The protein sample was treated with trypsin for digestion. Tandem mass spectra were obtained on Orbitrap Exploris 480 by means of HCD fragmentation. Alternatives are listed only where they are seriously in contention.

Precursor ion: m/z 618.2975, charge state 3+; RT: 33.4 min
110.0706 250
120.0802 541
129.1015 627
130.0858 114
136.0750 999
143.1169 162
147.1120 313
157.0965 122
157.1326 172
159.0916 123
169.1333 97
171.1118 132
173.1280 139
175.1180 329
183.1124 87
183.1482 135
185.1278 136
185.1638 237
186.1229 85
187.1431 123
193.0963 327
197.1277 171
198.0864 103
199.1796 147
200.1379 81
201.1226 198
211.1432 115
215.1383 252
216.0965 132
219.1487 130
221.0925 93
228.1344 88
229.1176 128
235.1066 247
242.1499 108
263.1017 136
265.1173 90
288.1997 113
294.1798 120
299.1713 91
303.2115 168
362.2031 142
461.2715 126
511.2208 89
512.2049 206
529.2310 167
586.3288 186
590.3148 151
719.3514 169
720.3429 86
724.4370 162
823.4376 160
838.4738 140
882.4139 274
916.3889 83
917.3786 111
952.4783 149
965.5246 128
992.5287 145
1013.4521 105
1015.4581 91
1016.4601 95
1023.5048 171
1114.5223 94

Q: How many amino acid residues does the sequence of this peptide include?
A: The peptide has 16 residues.

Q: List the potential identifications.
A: QSQNAPLTMYEEVNTK
Assignment confidence: secure

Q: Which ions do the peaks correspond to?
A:
y(1)-H2O	129.1015
y(1)-NH3	130.0858
Y immonium	136.0750
y(1)	147.1120
b(2)-H2O	198.0864
b(2)	216.0965
y(3)	362.2031
y(4)	461.2715
b(5)-H2O	511.2208
b(5)-NH3	512.2049
b(5)	529.2310
y(5)	590.3148
y(6)	719.3514
y(7)	882.4139
y(8)	1013.4521
y(9)	1114.5223

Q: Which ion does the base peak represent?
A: You are looking at Y immonium at m/z 136.0750, which corresponds to the immonium ion of tyrosine.

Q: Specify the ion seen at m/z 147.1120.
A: The ion at m/z 147.1120 is y(1), corresponding to the last residue (K), charge 1+.

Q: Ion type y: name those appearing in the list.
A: y1, y3, y4, y5, y6, y7, y8 and y9.

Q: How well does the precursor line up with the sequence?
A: The calculated m/z comes out at 618.2964, for an error of +1.8 ppm.